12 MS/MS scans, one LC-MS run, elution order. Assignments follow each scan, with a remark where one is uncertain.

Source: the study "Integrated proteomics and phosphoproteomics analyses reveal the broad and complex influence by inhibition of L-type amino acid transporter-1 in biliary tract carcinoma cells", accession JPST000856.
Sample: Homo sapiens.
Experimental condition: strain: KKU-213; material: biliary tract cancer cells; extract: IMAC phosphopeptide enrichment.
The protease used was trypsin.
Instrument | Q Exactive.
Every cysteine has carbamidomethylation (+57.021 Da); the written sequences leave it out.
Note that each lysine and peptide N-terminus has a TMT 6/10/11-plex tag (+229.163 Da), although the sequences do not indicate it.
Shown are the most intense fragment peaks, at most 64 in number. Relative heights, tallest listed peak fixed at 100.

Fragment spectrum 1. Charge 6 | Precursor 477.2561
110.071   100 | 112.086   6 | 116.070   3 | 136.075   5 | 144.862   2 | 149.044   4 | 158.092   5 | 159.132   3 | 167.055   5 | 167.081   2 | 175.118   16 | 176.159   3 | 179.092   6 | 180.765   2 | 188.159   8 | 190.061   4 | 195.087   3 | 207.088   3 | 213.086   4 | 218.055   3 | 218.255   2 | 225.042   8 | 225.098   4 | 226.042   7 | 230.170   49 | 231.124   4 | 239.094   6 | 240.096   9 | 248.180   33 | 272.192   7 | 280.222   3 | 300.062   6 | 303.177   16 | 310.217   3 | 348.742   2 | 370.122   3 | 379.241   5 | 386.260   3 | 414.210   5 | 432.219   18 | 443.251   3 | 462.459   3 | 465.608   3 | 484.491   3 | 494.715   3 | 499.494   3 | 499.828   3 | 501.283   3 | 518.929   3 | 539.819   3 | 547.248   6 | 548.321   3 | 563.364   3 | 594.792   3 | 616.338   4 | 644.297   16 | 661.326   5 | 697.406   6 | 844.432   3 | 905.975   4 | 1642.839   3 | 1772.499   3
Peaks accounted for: 175.12 [y1], 303.18 [y2], 432.22 [y3], 547.25 [y4], 644.30 [y5], 501.28 [y6²⁺], 158.09 [y1-NH3], 414.21 [y3-H2O], 499.83 [b5-H3PO4²⁺], 697.41 [b9-H3PO4²⁺], 195.09 [int(HG)], 213.09 [int(PD)], 110.07 [immonium H], 112.09 [immonium R-NH3], 230.17 [intact tag]
Candidates, best first: {"KRSVS(ph)HGSNHTQKPDEQR": "50%", "KRS(ph)VSHGSNHTQKPDEQR": "35%", "something unlisted": "15%"}
These differ only in where the modification sits.

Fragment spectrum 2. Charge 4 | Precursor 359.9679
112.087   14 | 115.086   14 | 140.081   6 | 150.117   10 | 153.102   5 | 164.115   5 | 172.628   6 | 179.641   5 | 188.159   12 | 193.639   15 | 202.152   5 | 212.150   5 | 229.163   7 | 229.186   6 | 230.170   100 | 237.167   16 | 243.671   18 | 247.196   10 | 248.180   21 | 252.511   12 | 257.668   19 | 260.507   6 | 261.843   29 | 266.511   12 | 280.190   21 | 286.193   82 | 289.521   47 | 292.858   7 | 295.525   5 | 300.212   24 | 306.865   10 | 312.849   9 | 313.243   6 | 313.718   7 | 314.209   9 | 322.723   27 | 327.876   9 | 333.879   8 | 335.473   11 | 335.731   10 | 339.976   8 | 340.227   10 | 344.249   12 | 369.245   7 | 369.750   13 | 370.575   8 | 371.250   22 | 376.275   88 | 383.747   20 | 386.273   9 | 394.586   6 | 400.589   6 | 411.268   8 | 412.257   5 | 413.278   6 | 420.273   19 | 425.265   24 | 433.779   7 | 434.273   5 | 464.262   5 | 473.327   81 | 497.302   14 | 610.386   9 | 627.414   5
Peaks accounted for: 376.28 [y1], 473.33 [y2], 237.17 [y2²⁺], 386.27 [b1], 193.64 [b1²⁺], 257.67 [b2²⁺], 627.41 [b3], 314.21 [b3²⁺], 261.84 [b4³⁺], 413.28 [y5-H3PO4²⁺], 497.30 [b2-NH3], 610.39 [b3-NH3], 383.75 [b4-NH3²⁺], 433.78 [b5-H3PO4²⁺], 335.47 [parent-H3PO4⁴⁺], 112.09 [immonium R-NH3], 230.17 [intact tag]
Candidates, best first: {"RQLRT(ph)PK": "99%"}

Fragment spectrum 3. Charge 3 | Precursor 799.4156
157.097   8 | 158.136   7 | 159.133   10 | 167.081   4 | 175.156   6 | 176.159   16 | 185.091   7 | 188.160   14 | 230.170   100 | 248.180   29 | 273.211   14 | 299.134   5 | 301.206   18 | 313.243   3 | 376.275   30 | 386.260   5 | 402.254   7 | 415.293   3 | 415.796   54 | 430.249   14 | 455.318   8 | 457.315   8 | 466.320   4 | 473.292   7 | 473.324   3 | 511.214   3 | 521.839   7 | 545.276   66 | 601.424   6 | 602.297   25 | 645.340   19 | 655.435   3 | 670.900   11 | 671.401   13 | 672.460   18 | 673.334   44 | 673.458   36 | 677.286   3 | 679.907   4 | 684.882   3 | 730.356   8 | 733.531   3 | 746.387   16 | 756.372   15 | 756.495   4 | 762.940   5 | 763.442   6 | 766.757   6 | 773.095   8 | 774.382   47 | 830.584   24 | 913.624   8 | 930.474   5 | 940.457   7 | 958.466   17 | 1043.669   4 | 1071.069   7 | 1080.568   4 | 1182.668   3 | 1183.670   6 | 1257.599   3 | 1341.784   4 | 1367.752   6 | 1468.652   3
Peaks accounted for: 376.28 [y1], 733.53 [y2], 830.58 [y3], 415.80 [y3²⁺], 301.21 [b1], 430.25 [b2], 545.28 [b3], 602.30 [b4], 673.33 [b5], 774.38 [b6], 958.47 [b8], 913.62 [y4-H3PO4], 457.32 [y4-H3PO4²⁺], 521.84 [y5-H3PO4²⁺], 670.90 [y8-H3PO4²⁺], 762.94 [y10-H3PO4²⁺], 756.37 [b6-H2O], 940.46 [b8-H2O], 273.21 [a1], 402.25 [a2], 645.34 [a5], 746.39 [a6], 930.47 [a8], 766.76 [parent-H3PO4³⁺], 157.10 [int(PS-CO)], 167.08 [int(PS-H2O)], 185.09 [int(PS)], 299.13 [int(PSN)], 455.32 [int(PK)], 230.17 [intact tag], 671.40 [y8-H3PO4²⁺ 13C], 763.44 [y10-H3PO4²⁺ 13C]
Candidates, best first: {"AEDGATPSPSNET(ph)PKK": "98%"}

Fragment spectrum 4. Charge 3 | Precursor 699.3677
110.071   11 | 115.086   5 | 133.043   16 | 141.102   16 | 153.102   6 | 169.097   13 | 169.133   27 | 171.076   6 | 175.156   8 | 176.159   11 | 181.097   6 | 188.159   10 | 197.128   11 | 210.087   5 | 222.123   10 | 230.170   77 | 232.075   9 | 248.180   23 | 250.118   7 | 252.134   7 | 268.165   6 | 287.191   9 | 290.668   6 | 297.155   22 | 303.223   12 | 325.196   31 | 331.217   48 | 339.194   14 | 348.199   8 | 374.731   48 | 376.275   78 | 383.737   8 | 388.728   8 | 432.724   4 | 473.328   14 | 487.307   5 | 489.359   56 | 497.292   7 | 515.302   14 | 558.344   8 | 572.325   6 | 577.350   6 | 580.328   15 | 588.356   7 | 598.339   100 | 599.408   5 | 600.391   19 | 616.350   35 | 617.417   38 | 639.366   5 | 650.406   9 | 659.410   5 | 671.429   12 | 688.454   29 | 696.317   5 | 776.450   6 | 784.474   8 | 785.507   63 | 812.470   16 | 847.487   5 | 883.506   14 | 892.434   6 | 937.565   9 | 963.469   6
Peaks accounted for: 376.28 [y1], 489.36 [y2], 617.42 [y3], 688.45 [y4], 785.51 [y5], 331.22 [b1], 515.30 [b3], 616.35 [b4], 812.47 [b6], 883.51 [b7], 599.41 [y3-H2O], 600.39 [y3-NH3], 671.43 [y4-NH3], 497.29 [b3-H2O], 598.34 [b4-H2O], 303.22 [a1], 487.31 [a3], 588.36 [a4], 784.47 [a6], 141.10 [int(PA-CO)], 169.10 [int(PA)], 169.13 [int(PV-CO)], 197.13 [int(PV)], 232.08 [int(AC)], 268.17 [int(PVA)], 297.16 [int(PAQ)], 133.04 [immonium C(cam)], 230.17 [intact tag]
Candidates, best first: {"TPSTPVACST(ph)PAQLK": "65%", "TPSTPVACS(ph)TPAQLK": "30%"}
These differ only in where the modification sits.

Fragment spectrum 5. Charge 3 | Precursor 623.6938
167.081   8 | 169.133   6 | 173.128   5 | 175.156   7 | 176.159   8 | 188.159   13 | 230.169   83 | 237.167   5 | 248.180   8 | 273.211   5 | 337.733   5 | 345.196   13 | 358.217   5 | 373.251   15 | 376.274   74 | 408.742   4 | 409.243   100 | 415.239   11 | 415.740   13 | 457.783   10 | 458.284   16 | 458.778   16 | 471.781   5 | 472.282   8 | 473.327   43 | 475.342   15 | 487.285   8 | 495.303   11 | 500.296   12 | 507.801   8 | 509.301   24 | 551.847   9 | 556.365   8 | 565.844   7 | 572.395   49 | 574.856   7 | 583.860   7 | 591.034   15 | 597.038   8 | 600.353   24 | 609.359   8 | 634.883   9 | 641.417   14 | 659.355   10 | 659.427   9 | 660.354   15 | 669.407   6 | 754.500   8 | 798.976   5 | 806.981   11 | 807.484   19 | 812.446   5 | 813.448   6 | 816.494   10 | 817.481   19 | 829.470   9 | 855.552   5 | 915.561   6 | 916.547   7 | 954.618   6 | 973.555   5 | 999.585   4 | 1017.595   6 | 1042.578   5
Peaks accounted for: 376.27 [y1], 475.34 [y2], 572.40 [y3], 345.20 [b1], 817.48 [b3], 409.24 [b3²⁺], 916.55 [b4], 458.78 [b4²⁺], 1017.60 [b5], 509.30 [b5²⁺], 565.84 [b6²⁺], 641.42 [y4-H3PO4], 754.50 [y5-H3PO4], 855.55 [y6-H3PO4], 954.62 [y7-H3PO4], 999.59 [b5-H2O], 500.30 [b5-H2O²⁺], 600.35 [b7-H3PO4²⁺], 591.03 [parent-H3PO4³⁺], 230.17 [intact tag]
Candidates, best first: {"DKDVTLS(ph)PVK": "99%"}

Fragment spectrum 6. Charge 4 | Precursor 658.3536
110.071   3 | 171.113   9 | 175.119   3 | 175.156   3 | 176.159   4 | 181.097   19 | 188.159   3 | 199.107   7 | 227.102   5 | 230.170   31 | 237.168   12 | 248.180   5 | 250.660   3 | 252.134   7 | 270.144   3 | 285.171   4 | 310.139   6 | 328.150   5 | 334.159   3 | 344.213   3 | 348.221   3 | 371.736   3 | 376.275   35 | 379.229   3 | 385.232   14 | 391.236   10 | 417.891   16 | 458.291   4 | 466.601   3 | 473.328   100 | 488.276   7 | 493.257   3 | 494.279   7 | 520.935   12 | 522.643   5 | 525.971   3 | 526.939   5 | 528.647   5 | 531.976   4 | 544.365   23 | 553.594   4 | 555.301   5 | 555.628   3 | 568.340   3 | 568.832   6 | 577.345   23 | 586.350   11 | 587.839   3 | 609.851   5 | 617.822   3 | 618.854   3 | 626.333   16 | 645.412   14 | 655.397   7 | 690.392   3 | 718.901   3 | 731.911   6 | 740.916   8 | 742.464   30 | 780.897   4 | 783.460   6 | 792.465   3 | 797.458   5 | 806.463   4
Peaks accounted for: 376.28 [y1], 473.33 [y2], 237.17 [y2²⁺], 544.37 [y3], 645.41 [y4], 742.46 [y5], 371.74 [y5²⁺], 344.21 [b1], 250.66 [b2²⁺], 334.16 [b3²⁺], 285.17 [b3-H3PO4²⁺], 626.33 [b7-H3PO4²⁺], 171.11 [int(PT-CO)], 181.10 [int(PT-H2O)], 199.11 [int(PT)], 227.10 [int(PE)], 252.13 [int(PTA-H2O)], 270.14 [int(PTA)], 310.14 [int(PET-H2O)], 328.15 [int(PET)], 230.17 [intact tag]
Candidates, best first: {"NRS(ph)SGKT(ph)PETLVPTAPK": "60%", "NRS(ph)SGKTPET(ph)LVPTAPK": "15%", "NRS(ph)S(ph)GKTPETLVPTAPK": "10%", "NRSSGKT(ph)PET(ph)LVPTAPK": "5%"}
These differ only in where the modification sits.

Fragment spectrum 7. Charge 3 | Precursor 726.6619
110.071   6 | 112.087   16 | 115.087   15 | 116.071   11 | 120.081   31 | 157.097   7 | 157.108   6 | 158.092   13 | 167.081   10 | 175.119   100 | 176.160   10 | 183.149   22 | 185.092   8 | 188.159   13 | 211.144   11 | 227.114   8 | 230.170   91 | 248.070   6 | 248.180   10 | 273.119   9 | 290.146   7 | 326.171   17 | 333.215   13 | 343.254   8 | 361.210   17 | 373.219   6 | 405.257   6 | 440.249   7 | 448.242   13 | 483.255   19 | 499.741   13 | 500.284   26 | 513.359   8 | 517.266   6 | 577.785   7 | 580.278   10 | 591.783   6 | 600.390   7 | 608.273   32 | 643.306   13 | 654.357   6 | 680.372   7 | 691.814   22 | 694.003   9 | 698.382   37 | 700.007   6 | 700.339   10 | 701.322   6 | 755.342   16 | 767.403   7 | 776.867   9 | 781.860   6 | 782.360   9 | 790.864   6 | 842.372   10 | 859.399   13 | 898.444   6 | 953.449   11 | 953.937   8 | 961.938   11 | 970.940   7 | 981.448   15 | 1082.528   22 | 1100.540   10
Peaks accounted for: 175.12 [y1], 290.15 [y2], 500.28 [y4], 698.38 [y6], 361.21 [b1], 448.24 [b2], 608.27 [b3], 755.34 [b4], 842.37 [b5], 499.74 [b6²⁺], 591.78 [b8²⁺], 157.11 [y1-H2O], 158.09 [y1-NH3], 273.12 [y2-NH3], 483.26 [y4-NH3], 680.37 [y6-H2O], 767.40 [y7-H3PO4], 898.44 [y8-H3PO4], 1082.53 [y10-H3PO4], 981.45 [b6-NH3], 691.81 [b10-H3PO4²⁺], 790.86 [b12-H3PO4²⁺], 953.45 [b15-H3PO4²⁺], 333.22 [a1], 580.28 [a3], 694.00 [parent-H3PO4³⁺], 157.10 [int(PS-CO)], 167.08 [int(PS-H2O)], 183.15 [int(PL-CO)], 185.09 [int(PS)], 211.14 [int(PL)], 248.07 [int(SC)], 326.17 [int(PLD)], 112.09 [immonium R-NH3], 120.08 [immonium F], 230.17 [intact tag]
Candidates, best first: {"MSCFSRPSMS(ph)PTPLDR": "99%"}

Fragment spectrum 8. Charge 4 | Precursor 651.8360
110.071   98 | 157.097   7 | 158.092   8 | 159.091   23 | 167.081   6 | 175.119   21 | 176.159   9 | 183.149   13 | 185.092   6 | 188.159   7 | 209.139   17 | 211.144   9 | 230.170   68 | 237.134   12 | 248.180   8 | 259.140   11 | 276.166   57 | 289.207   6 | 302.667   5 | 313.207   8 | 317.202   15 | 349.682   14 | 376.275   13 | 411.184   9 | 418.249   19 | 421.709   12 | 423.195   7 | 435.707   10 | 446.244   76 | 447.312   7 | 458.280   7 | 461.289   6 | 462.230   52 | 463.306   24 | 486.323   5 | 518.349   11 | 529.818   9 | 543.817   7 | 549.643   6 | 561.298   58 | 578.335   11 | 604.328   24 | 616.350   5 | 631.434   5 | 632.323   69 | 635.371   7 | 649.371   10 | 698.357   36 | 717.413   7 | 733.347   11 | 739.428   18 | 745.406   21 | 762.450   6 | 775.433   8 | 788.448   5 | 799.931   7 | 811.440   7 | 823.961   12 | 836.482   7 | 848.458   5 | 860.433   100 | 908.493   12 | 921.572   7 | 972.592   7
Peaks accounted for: 175.12 [y1], 276.17 [y2], 462.23 [y4], 561.30 [y5], 698.36 [y6], 349.68 [y6²⁺], 811.44 [y7], 908.49 [y8], 317.20 [b1], 446.24 [b2], 632.32 [b3], 745.41 [b4], 860.43 [b5], 158.09 [y1-NH3], 259.14 [y2-NH3], 775.43 [y12-H3PO4²⁺], 823.96 [y13-H3PO4²⁺], 799.93 [b10-H3PO4²⁺], 848.46 [b11-H3PO4²⁺], 289.21 [a1], 418.25 [a2], 604.33 [a3], 717.41 [a4], 157.10 [int(VG)], 167.08 [int(PS-H2O)], 183.15 [int(PL-CO)], 185.09 [int(PS)], 209.14 [int(HV-CO)], 211.14 [int(PL)], 237.13 [int(HV)], 423.20 [int(HVGE)], 486.32 [int(QK)], 110.07 [immonium H], 159.09 [immonium W], 230.17 [intact tag]
Candidates, best first: {"SEWLDPSQKS(ph)PLHVGETR": "65%", "SEWLDPS(ph)QKSPLHVGETR": "35%"}
These differ only in where the modification sits.

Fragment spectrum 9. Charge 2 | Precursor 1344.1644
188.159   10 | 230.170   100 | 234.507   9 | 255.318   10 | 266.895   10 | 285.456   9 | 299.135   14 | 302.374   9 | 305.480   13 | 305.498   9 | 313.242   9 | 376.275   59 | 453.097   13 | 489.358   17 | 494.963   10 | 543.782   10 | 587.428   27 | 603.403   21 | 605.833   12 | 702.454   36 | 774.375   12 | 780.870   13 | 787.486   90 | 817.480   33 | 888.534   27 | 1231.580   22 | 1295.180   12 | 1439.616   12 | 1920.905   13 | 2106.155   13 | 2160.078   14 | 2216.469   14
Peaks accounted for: 376.28 [y1], 489.36 [y2], 603.40 [y3], 787.49 [y5], 888.53 [y6], 587.43 [b1], 702.45 [b2], 817.48 [b3], 1231.58 [b7-H3PO4], 1295.18 [parent-H3PO4²⁺], 299.14 [int(PSN)], 230.17 [intact tag]
Candidates, best first: {"KDDS(ph)DDDGGGWITPSNIK": "99%"}

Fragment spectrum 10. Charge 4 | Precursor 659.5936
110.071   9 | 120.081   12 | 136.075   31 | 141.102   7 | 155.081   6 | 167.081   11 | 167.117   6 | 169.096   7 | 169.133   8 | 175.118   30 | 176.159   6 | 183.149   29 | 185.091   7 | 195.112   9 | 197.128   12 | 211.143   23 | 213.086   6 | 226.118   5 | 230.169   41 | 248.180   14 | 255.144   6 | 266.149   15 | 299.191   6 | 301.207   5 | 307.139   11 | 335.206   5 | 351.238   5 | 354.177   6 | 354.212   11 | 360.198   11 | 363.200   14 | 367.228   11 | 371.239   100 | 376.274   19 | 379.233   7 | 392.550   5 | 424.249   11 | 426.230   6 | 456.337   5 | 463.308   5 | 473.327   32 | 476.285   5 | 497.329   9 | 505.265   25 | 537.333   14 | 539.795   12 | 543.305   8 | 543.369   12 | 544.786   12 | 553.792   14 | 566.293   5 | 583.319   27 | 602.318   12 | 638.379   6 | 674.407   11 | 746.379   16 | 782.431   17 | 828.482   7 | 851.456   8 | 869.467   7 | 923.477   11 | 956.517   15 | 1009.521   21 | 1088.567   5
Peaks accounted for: 175.12 [y1], 371.24 [y3], 583.32 [y5], 746.38 [y6], 956.52 [y8], 367.23 [b1], 424.25 [b2], 537.33 [b3], 638.38 [b4], 782.43 [b6], 869.47 [b7], 354.21 [y3-NH3], 566.29 [y5-NH3], 851.46 [b7-H2O], 426.23 [b7-H2O²⁺], 1009.52 [b9-H3PO4], 505.27 [b9-H3PO4²⁺], 553.79 [b10-H3PO4²⁺], 602.32 [b11-H3PO4²⁺], 141.10 [int(PA-CO)], 167.12 [int(PP-CO)], 169.10 [int(PA)], 169.13 [int(PV-CO)], 183.15 [int(LP-CO)], 185.09 [int(PD-CO)], 195.11 [int(PP)], 197.13 [int(PV)], 211.14 [int(LP)], 213.09 [int(PD)], 266.15 [int(PPA)], 363.20 [int(PPPA)], 379.23 [int(PPAL)], 476.29 [int(PPPAL)], 110.07 [immonium H], 136.08 [immonium Y], 230.17 [intact tag]
Candidates, best first: {"HGLTSGSAS(ph)PPPPALPLYPDPVR": "85%", "HGLTSGS(ph)ASPPPPALPLYPDPVR": "10%"}
These differ only in where the modification sits.

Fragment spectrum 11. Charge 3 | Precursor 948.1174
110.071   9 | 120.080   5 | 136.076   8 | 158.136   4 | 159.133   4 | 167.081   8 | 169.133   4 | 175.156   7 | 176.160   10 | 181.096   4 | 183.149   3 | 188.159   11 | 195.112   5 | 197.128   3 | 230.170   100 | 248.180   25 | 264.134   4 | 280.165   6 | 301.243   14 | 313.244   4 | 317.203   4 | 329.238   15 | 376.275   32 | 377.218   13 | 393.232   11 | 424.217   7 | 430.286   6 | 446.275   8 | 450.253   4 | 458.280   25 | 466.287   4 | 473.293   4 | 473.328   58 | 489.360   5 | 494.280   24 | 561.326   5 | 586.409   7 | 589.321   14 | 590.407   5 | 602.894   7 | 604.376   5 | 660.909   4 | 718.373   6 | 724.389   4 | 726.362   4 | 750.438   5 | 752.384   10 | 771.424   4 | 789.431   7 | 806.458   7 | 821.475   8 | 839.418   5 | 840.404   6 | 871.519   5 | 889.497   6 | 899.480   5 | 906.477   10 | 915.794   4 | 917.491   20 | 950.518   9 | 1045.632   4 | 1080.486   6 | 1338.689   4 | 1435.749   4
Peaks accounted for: 376.28 [y1], 473.33 [y2], 586.41 [y3], 602.89 [y6²⁺], 329.24 [b1], 458.28 [b2], 589.32 [b3], 752.38 [b4], 839.42 [b5], 1080.49 [b8-H3PO4], 301.24 [a1], 430.29 [a2], 561.33 [a3], 724.39 [a4], 120.08 [immonium F], 136.08 [immonium Y], 230.17 [intact tag]
Candidates, best first: {"VEMYSGS(ph)DDDDDFNKLPK": "90%", "VEMYS(ph)GSDDDDDFNKLPK": "10%"}
These differ only in where the modification sits.

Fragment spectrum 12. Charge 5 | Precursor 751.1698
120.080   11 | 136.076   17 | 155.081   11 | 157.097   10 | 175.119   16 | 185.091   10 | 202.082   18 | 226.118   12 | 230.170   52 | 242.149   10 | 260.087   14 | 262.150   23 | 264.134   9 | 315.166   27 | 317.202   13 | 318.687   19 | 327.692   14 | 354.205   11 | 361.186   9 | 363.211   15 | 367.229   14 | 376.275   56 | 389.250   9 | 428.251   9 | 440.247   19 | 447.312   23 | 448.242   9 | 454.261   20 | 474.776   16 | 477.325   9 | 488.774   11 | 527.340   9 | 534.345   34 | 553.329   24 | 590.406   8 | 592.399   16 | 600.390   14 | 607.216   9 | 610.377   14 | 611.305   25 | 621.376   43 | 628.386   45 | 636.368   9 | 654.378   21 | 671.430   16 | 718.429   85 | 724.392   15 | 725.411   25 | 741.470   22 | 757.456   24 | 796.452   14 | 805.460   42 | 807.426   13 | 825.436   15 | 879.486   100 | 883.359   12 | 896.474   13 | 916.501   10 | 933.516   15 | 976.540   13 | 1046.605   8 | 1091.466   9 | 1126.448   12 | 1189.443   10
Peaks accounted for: 376.28 [y1], 447.31 [y2], 534.35 [y3], 621.38 [y4], 718.43 [y5], 805.46 [y6], 933.52 [y7], 1046.61 [y8], 367.23 [b1], 454.26 [b2], 553.33 [b3], 654.38 [b4], 327.69 [b4²⁺], 725.41 [b5], 363.21 [b5²⁺], 796.45 [b6], 916.50 [y7-NH3], 636.37 [b4-H2O], 318.69 [b4-H2O²⁺], 354.21 [b5-H2O²⁺], 879.49 [b7-H3PO4], 440.25 [b7-H3PO4²⁺], 976.54 [b8-H3PO4], 488.77 [b8-H3PO4²⁺], 157.10 [int(SP-CO)], 185.09 [int(SP)], 202.08 [int(SN)], 242.15 [int(LQ)], 260.09 [int(SGD)], 315.17 [int(LSN)], 428.25 [int(LLSN)], 607.22 [int(PS(ph)PTSG)], 230.17 [intact tag]
Candidates, best first: {"HSVTAAT(ph)PPPS(ph)PTSGESGDLLSNLLQSPSSAK": "60%", "HSVTAAT(ph)PPPSPTS(ph)GESGDLLSNLLQSPSSAK": "10%", "HSVTAAT(ph)PPPSPTSGES(ph)GDLLSNLLQSPSSAK": "10%", "HSVTAAT(ph)PPPSPT(ph)SGESGDLLSNLLQSPSSAK": "10%"}
These differ only in where the modification sits.